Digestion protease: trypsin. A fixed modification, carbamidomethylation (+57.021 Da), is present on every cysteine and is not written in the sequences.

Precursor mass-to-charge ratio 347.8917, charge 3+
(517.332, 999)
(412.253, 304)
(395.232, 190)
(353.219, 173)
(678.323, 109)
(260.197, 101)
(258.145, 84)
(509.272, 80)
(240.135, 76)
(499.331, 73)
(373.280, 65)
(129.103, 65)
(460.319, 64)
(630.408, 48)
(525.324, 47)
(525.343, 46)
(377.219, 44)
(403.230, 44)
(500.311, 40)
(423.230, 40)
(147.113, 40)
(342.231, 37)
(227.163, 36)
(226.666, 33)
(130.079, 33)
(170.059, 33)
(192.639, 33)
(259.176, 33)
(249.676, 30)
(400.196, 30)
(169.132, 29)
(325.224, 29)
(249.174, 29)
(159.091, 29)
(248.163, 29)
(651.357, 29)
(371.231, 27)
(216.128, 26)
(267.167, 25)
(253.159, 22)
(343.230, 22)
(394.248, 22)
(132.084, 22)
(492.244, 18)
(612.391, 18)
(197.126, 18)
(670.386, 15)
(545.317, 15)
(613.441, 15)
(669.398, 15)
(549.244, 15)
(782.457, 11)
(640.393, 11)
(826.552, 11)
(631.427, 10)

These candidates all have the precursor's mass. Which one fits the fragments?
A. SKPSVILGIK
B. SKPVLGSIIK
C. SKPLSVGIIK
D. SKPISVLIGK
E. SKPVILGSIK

Candidate B, SKPVLGSIIK. Matching b and y ions: 6 for A, 13 for B, 8 for C, 4 for D and 10 for E.

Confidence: secure
Peak identities: 129.10 y1-H2O; 147.11 y1; 169.13 internal PV-CO; 197.13 internal PV; 216.13 b2; 240.14 internal LGS-H2O; 258.15 internal LGS; 259.18 y5^2; 260.20 y2; 325.22 internal KPV; 342.23 parent-NH3^3; 371.23 internal LGSI; 373.28 y3; 394.25 b4-H2O; 395.23 b4-NH3; 412.25 b4; 460.32 y4; 499.33 y5-H2O; 500.31 y5-NH3; 517.33 y5; 525.34 b5; 612.39 y6-H2O; 630.41 y6; 651.36 b7-H2O; 669.40 b7; 782.46 b8; 826.55 y8